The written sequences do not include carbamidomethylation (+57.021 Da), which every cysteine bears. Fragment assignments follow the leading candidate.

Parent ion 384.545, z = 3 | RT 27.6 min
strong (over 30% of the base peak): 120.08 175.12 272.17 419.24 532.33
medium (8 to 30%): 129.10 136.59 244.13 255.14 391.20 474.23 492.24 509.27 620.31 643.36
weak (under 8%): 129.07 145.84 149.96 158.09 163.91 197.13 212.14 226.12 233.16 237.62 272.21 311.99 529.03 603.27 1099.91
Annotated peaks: 175.12 -> y1 +R, 272.17 -> y2 +P, 136.59 -> y2^2, 419.24 -> y3 +F, 532.33 -> y4 +L, 244.13 -> b2 +KD, 391.20 -> b3 +F, 492.24 -> b4 +T, 620.31 -> b5 +Q, 158.09 -> y1-NH3, 255.14 -> y2-NH3, 643.36 -> y5-NH3, 226.12 -> b2-H2O, 474.23 -> b4-H2O, 237.62 -> b4-H2O^2, 603.27 -> b5-NH3, 120.08 -> F immonium
Rank 1: KDFTQLFPR (0.99)
PTMs: none
Elemental formula: C54H82N14O14
Theoretical neutral mass: 1150.6135 Da
Bond coverage: 7 of 8
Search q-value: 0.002
Precursor neutral mass: 1150.613 Da
Residues the ladder does not order: K1-D2

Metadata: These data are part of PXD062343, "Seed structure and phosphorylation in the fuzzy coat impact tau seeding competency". The sample material stems from Homo sapiens. Sample details: treatment: SAPK4 (MAPK13) kinase. enzyme=trypsin. Instrument = Orbitrap Exploris 480; fragmentation = HCD.